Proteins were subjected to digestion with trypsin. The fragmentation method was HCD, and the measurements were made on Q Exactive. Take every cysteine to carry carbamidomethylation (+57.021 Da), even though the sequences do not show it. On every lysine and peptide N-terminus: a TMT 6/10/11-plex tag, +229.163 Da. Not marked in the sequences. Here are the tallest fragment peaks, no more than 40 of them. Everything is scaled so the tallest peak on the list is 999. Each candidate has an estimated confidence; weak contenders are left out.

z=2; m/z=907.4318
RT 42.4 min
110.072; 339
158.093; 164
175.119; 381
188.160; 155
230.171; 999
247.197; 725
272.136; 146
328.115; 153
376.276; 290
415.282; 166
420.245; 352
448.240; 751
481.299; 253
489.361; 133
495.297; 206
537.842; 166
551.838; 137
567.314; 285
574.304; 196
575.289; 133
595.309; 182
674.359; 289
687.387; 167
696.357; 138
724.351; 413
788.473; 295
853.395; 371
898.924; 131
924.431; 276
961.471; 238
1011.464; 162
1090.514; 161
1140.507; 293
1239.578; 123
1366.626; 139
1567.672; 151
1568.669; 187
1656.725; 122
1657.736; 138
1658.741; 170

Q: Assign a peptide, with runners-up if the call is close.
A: W[+31.9898]FEEASEVAQSNR (90%)

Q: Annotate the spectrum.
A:
ion	m/z
y1	175.119
y5	575.289
y6	674.359
y9	961.471
y10	1090.514
y12	1366.626
b1	448.240
b2	595.309
b3	724.351
b4	853.395
b5	924.431
b6	1011.464
b7	1140.507
b8	1239.578
y1-NH3	158.093
y2-NH3	272.136
a1	420.245
a2	567.314
a3	696.357
parent-NH3++	898.924
intact tag	230.171

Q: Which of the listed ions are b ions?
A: b1, b2, b3, b4, b5, b6, b7 and b8.

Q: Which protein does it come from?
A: DDB1- and CUL4-associated factor 6 (Dcaf6, Q9DC22), residues 352 to 364.

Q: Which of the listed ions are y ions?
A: y1, y5, y6, y9, y10 and y12.

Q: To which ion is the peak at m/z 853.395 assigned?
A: The peak at m/z 853.395 is the ion b4, which here means the first 4 residues (WFEE), charge 1+.